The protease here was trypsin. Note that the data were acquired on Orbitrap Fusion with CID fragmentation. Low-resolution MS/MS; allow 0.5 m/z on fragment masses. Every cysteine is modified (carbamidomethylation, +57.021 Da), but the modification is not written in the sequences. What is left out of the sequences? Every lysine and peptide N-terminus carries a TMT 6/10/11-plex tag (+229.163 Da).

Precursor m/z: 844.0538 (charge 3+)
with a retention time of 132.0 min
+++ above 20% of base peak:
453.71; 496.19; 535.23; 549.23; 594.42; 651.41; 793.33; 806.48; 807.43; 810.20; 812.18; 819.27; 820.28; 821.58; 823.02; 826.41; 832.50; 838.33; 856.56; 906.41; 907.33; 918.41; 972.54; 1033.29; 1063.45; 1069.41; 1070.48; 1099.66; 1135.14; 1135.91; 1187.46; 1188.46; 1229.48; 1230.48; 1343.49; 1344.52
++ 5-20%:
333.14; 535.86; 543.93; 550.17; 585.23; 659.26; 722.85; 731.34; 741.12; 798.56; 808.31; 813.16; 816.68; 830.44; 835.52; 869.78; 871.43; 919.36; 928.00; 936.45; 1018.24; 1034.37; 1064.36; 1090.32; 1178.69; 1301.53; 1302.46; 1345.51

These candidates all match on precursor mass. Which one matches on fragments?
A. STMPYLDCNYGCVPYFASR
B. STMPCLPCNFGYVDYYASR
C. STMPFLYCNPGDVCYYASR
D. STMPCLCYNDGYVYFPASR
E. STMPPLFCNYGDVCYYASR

Answer: C
Matched ions (b and y): 2 for A, 6 for B, 20 for C, 4 for D and 10 for E.

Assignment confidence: 0.99
Identified fragments: 333.14 y3, 496.19 y4, 549.23 b3, 550.17 b3 isotope, 585.23 y10-H2O++, 594.42 y10++, 651.41 y11++, 659.26 y5, 731.34 y12++, 793.33 b5, 819.27 y6, 820.28 y6 isotope, 838.33 parent-H2O+++, 856.56 b13++, 869.78 y14++, 906.41 b6, 907.33 b6 isotope, 918.41 y7, 919.36 y7 isotope, 936.45 b14++, 1033.29 y8, 1034.37 y8 isotope, 1069.41 b7, 1070.48 b7 isotope, 1090.32 y9, 1099.66 b16++, 1135.14 b17++, 1178.69 b18++, 1187.46 y10, 1188.46 y10 isotope, 1229.48 b8, 1301.53 y11, 1302.46 y11 isotope, 1343.49 b9, 1344.52 b9 isotope